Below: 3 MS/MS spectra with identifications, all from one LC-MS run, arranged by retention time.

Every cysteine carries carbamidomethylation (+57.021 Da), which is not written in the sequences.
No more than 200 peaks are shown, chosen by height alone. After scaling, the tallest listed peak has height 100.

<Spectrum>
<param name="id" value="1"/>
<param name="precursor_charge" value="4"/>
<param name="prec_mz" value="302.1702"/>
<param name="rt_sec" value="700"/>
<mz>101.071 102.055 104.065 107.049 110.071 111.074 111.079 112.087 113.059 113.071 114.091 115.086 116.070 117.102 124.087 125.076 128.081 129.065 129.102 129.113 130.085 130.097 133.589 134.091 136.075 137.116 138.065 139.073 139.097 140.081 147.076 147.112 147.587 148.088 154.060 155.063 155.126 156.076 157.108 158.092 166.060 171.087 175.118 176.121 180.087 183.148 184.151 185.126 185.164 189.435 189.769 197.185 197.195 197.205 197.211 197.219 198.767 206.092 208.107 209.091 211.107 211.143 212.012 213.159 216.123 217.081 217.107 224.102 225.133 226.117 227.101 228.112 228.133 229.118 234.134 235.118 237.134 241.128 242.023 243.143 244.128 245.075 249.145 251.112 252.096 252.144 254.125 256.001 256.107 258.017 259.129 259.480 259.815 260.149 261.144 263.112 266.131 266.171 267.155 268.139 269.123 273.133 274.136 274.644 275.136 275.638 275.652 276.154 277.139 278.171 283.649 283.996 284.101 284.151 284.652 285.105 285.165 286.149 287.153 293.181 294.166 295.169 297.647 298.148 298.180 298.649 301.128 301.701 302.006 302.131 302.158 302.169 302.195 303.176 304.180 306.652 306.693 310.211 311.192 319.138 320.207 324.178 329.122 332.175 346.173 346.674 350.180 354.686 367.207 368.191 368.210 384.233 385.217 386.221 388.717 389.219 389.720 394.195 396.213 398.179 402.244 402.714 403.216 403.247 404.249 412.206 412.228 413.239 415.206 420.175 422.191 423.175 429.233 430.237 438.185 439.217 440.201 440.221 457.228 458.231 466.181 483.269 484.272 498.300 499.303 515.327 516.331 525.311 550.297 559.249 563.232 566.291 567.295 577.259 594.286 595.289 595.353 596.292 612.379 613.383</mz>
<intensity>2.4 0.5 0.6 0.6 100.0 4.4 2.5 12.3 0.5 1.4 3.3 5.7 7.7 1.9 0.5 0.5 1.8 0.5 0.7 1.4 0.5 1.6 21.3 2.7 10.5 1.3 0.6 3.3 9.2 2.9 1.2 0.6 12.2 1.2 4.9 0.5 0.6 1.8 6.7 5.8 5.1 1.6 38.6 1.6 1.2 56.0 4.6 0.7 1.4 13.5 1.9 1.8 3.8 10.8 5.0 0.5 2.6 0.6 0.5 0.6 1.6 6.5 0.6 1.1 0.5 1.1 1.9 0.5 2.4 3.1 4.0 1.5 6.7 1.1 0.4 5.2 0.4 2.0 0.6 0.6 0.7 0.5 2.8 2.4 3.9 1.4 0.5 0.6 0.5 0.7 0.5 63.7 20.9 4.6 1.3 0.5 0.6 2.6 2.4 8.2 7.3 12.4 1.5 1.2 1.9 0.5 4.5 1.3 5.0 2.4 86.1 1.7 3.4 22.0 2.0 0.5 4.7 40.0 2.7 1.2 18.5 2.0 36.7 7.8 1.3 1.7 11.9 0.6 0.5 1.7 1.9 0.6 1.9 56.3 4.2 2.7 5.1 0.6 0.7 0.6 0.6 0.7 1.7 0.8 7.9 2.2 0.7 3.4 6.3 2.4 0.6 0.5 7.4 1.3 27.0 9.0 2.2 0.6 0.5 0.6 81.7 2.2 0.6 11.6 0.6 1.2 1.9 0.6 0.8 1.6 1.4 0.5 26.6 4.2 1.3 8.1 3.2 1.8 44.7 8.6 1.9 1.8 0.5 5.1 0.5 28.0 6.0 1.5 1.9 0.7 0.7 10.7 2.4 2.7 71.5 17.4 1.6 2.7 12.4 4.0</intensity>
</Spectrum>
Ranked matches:
1. RHYHPIVQR - secure, 99%
Molecular formula: C54H84N20O12
Calculated monoisotopic mass: 1204.6578 Da
Protein match: Nucleolar complex protein 3 homolog (NOC3L, Q8WTT2)
Taxon: Homo sapiens
Fragment matches: 175.118 y1+, 402.244 y3+, 515.327 y4+, 612.379 y5+, 306.693 y5++, 294.166 b2+, 147.587 b2++, 457.228 b3+, 594.286 b4+, 297.647 b4++, 198.767 b4+++, 346.173 b5++, 402.714 b6++, 157.108 y1-H2O+, 158.092 y1-NH3+, 285.165 y2-H2O+, 286.149 y2-NH3+, 384.233 y3-H2O+, 385.217 y3-NH3+, 498.300 y4-NH3+, 595.353 y5-NH3+, 298.180 y5-NH3++, 277.139 b2-NH3+, 139.073 b2-NH3++, 439.217 b3-H2O+, 440.201 b3-NH3+, 577.259 b4-NH3+, 129.113 a1+, 266.171 a2+, 429.233 a3+, 566.291 a4+, 302.169 prec++++, 183.148 internal PI-CO, 185.164 internal IV-CO, 211.143 internal PI, 213.159 internal IV, 228.133 internal VQ, 235.118 internal HP, 273.133 internal HY-CO, 301.128 internal HY, 310.211 internal PIV, 398.179 internal YHP, 438.185 internal HYH, 101.071 imm(Q), 110.071 imm(H), 112.087 imm(R-NH3), 136.075 imm(Y), 111.074 imm(H) isotope, 148.088 b2++ isotope, 176.121 y1+ isotope, 184.151 internal PI-CO isotope, 274.136 internal HY-CO isotope, 287.153 y2-NH3+ isotope, 295.169 b2+ isotope, 298.148 b4++ isotope, 298.649 b4++ 2nd isotope, 302.131 internal HY isotope, 346.674 b5++ isotope, 386.221 y3-NH3+ isotope, 403.216 b6++ isotope, 403.247 y3+ isotope, 404.249 y3+ 2nd isotope, 430.237 a3+ isotope, 440.221 b3-H2O+ isotope, 458.231 b3+ isotope, 499.303 y4-NH3+ isotope, 516.331 y4+ isotope, 567.295 a4+ isotope, 595.289 b4+ isotope, 596.292 b4+ 2nd isotope, 613.383 y5+ isotope

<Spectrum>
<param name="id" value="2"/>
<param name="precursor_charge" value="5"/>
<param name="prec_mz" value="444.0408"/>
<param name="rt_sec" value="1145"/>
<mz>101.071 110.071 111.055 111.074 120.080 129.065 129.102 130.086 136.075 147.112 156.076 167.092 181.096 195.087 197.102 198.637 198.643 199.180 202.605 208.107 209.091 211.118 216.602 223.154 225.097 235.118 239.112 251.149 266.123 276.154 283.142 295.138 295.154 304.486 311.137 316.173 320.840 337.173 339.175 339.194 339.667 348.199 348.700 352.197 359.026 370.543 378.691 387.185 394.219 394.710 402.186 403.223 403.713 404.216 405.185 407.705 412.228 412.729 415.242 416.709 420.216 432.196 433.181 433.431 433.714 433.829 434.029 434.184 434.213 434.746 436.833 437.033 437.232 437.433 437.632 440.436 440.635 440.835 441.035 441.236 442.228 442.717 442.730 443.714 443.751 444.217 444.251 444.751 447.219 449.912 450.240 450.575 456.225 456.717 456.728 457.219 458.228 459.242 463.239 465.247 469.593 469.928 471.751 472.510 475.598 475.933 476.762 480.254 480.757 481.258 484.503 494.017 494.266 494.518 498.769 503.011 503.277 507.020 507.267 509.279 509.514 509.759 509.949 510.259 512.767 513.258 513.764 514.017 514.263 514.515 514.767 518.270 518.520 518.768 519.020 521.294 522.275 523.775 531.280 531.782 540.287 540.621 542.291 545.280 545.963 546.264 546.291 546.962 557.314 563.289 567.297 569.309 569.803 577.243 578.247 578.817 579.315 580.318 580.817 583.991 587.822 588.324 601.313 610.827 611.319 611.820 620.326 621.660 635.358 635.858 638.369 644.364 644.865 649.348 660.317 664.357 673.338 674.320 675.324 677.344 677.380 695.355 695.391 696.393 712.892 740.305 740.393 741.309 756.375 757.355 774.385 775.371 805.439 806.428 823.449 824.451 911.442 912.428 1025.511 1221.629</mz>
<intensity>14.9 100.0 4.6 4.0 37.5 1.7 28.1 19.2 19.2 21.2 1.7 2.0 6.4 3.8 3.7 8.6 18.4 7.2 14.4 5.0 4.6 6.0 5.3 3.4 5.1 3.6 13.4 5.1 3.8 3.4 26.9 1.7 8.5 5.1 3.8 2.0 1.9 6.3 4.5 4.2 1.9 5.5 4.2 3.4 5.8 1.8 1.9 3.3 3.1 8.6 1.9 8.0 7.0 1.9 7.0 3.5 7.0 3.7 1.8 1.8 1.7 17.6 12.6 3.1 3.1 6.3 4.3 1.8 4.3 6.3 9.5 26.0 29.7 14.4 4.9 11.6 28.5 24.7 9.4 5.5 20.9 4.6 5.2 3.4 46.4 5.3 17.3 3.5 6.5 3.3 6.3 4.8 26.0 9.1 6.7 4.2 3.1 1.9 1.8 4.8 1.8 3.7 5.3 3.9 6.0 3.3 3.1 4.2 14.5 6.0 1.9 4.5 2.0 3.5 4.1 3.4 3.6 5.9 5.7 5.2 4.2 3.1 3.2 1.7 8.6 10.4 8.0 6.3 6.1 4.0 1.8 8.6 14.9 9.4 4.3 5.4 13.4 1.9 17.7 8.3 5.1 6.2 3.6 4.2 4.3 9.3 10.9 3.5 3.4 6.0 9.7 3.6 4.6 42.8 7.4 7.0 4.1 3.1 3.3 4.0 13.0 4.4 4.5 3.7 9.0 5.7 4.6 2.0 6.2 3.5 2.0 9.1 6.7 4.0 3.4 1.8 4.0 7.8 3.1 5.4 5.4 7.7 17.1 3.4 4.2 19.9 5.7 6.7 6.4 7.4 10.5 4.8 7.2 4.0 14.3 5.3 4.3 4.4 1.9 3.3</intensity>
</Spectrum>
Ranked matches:
1. QPSHLQTHLLTHQGTRPHK - secure, 99%
Molecular formula: C96H154N34O27
Calculated monoisotopic mass: 2215.1723 Da
Protein match: Zinc finger protein 710 (ZNF710, Q8N1W2)
Taxon: Homo sapiens
Fragment matches: 147.112 y1+, 638.369 y5+, 695.391 y6+, 348.199 y6++, 823.449 y7+, 412.228 y7++, 480.757 y8++, 320.840 y8+++, 531.280 y9++, 587.822 y10++, 644.364 y11++, 712.892 y12++, 475.598 y12+++, 509.279 y13+++, 664.357 y17+++, 563.289 b5+, 465.247 b12+++, 129.102 y1-H2O+, 130.086 y1-NH3+, 677.380 y6-H2O+, 339.194 y6-H2O++, 805.439 y7-H2O+, 806.428 y7-NH3+, 403.223 y7-H2O++, 403.713 y7-NH3++, 471.751 y8-H2O++, 522.275 y9-H2O++, 578.817 y10-H2O++, 208.107 b2-H2O+, 209.091 b2-NH3+, 295.138 b3-H2O+, 432.196 b4-H2O+, 433.181 b4-NH3+, 216.602 b4-H2O++, 545.280 b5-H2O+, 546.264 b5-NH3+, 673.338 b6-H2O+, 674.320 b6-NH3+, 337.173 b6-H2O++, 774.385 b7-H2O+, 775.371 b7-NH3+, 911.442 b8-H2O+, 912.428 b8-NH3+, 456.225 b8-H2O++, 456.717 b8-NH3++, 1025.511 b9-NH3+, 512.767 b9-H2O++, 513.258 b9-NH3++, 569.309 b10-H2O++, 569.803 b10-NH3++, 620.326 b11-NH3++, 101.071 a1+, 440.436 prec-H2O^5, 440.635 prec-NH3^5, 197.102 internal SH-CO, 211.118 internal TH-CO, 223.154 internal HL-CO, 225.097 internal SH, 235.118 internal PH, 239.112 internal TH, 251.149 internal HL, 266.123 internal HQ, 352.197 internal THL, 480.254 internal HLQT, 110.071 imm(H), 111.074 imm(H) isotope, 348.700 y6++ isotope, 404.216 y7-NH3++ isotope, 412.729 y7++ isotope, 440.835 prec-NH3^5 isotope, 441.035 prec-NH3^5 2nd isotope, 441.236 prec-NH3^5 3rd isotope, 456.728 b8-H2O++ isotope, 457.219 b8-NH3++ isotope, 475.933 y12+++ isotope, 481.258 y8++ isotope, 513.764 b9-NH3++ isotope, 514.263 b9-NH3++ 2nd isotope, 514.767 b9-NH3++ 3rd isotope, 531.782 y9++ isotope, 579.315 y10-H2O++ isotope, 588.324 y10++ isotope, 644.865 y11++ isotope, 675.324 b6-NH3+ isotope, 696.393 y6+ isotope, 824.451 y7+ isotope

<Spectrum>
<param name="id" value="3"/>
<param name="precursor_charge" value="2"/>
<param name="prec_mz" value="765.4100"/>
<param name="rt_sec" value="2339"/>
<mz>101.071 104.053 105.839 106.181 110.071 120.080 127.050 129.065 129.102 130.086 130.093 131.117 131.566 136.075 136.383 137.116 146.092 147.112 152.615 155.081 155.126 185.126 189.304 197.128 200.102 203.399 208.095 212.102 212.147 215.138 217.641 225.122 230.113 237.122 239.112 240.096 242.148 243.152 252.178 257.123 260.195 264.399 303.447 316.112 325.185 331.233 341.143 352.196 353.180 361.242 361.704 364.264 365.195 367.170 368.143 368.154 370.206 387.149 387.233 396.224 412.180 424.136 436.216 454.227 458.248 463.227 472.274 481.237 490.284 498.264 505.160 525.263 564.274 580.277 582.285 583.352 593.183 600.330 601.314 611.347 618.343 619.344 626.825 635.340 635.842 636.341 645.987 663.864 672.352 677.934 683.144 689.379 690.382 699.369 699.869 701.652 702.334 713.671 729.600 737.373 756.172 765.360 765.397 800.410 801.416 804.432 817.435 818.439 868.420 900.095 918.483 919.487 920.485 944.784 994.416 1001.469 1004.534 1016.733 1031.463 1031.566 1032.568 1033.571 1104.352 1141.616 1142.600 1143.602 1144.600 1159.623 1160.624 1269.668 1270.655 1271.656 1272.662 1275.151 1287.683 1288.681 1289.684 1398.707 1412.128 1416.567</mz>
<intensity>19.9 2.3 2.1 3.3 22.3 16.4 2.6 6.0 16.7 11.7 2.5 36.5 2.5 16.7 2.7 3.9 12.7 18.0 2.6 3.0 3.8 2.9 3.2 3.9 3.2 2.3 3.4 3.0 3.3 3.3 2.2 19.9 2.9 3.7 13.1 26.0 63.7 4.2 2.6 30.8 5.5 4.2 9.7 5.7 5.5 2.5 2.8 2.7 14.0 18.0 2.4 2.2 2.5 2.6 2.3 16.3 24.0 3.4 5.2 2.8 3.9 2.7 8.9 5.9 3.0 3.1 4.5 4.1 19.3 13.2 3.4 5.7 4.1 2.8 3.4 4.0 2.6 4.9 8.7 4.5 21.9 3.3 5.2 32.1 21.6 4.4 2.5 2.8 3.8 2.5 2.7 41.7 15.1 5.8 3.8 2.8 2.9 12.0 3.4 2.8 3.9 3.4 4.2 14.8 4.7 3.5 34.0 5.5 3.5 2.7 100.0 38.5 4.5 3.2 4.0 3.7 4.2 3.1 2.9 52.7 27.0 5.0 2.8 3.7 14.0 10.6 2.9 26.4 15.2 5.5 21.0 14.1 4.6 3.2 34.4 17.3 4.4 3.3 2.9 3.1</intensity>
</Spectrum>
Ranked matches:
1. LQQQLTQAQETLK with an M+1 precursor - probable, 90%
Molecular formula: C65H113N19O23
Calculated monoisotopic mass: 1527.8257 Da
Protein match: Transducin beta-like protein 2 (TBL2, Q9Y4P3)
Taxon: Homo sapiens
Fragment matches: 147.112 y1+, 260.195 y2+, 361.242 y3+, 490.284 y4+, 618.343 y5+, 689.379 y6+, 817.435 y7+, 918.483 y8+, 1031.566 y9+, 1159.623 y10+, 1287.683 y11+, 242.148 b2+, 370.206 b3+, 498.264 b4+, 611.347 b5+, 129.102 y1-H2O+, 130.086 y1-NH3+, 472.274 y4-H2O+, 600.330 y5-H2O+, 601.314 y5-NH3+, 672.352 y6-NH3+, 800.410 y7-NH3+, 1141.616 y10-H2O+, 1142.600 y10-NH3+, 1269.668 y11-H2O+, 1270.655 y11-NH3+, 635.340 y11-H2O++, 1398.707 y12-NH3+, 699.369 y12-H2O++, 225.122 b2-NH3+, 352.196 b3-H2O+, 353.180 b3-NH3+, 481.237 b4-NH3+, 583.352 a5+, 197.128 internal LT-H2O, 200.102 internal QA, 212.102 internal TQ-H2O, 215.138 internal LT, 230.113 internal TQ, 257.123 internal QQ, 101.071 imm(Q), 243.152 b2+ isotope, 619.344 y5+ isotope, 635.842 y11-H2O++ isotope, 636.341 y11-H2O++ 2nd isotope, 690.382 y6+ isotope, 699.869 y12-H2O++ isotope, 801.416 y7-NH3+ isotope, 818.439 y7+ isotope, 919.487 y8+ isotope, 920.485 y8+ 2nd isotope, 1032.568 y9+ isotope, 1033.571 y9+ 2nd isotope, 1143.602 y10-NH3+ isotope, 1144.600 y10-NH3+ 2nd isotope, 1160.624 y10+ isotope, 1271.656 y11-NH3+ isotope, 1272.662 y11-NH3+ 2nd isotope, 1288.681 y11+ isotope, 1289.684 y11+ 2nd isotope

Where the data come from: Sample origin: Homo sapiens. Experimental condition: strain: HEK293; material: cells; method: SILAC labelling; fraction: 05. Peptides were produced with trypsin as the protease. Ion dissociation was performed by HCD.